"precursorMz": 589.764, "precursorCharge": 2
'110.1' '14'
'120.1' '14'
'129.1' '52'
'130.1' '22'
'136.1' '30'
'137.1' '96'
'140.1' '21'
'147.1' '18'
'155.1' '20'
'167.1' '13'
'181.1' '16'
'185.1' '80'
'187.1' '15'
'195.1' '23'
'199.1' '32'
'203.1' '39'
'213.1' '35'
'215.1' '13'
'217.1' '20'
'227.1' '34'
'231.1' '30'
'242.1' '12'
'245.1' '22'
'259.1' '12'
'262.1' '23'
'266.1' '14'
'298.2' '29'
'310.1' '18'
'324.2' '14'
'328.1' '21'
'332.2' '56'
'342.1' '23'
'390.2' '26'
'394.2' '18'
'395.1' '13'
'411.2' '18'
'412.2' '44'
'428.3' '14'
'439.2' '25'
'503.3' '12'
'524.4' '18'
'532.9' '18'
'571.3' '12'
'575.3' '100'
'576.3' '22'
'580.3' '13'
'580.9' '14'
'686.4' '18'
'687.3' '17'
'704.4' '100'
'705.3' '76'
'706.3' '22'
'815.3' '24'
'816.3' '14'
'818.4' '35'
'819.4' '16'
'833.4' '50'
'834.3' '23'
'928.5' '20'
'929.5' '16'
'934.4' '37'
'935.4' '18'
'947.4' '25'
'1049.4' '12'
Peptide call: EDTEEYNLR(+10)
Chance of being right: 99%
Close rivals: none
Mods: a heavy SILAC label on R9; Protein: Heterogeneous nuclear ribonucleoprotein A3 (HNRNPA3, P51991); Protein's organism: Homo sapiens; Measured neutral mass: 1177.513 Da; Order not shown by the fragments: none
Fragment matches:
- 185.1: y1
- 298.2: y2
- 412.2: y3
- 575.3: y4
- 704.4: y5
- 833.4: y6
- 934.4: y7
- 1049.4: y8
- 245.1: b2
- 167.1: y1-H2O
- 394.2: y3-H2O
- 686.4: y5-H2O
- 227.1: b2-H2O
- 328.1: b3-H2O
- 217.1: a2
- 580.9: precursor-H2O^2+
- 136.1: Y immonium
- 576.3: y4 isotope
- 834.3: y6 isotope
- 935.4: y7 isotope

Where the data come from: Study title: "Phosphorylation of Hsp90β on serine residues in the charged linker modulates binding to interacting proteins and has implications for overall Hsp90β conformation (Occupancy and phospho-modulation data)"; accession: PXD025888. The material is from Homo sapiens. The measurements were made on Orbitrap Fusion. Expect fragment mass errors of up to 0.5 m/z.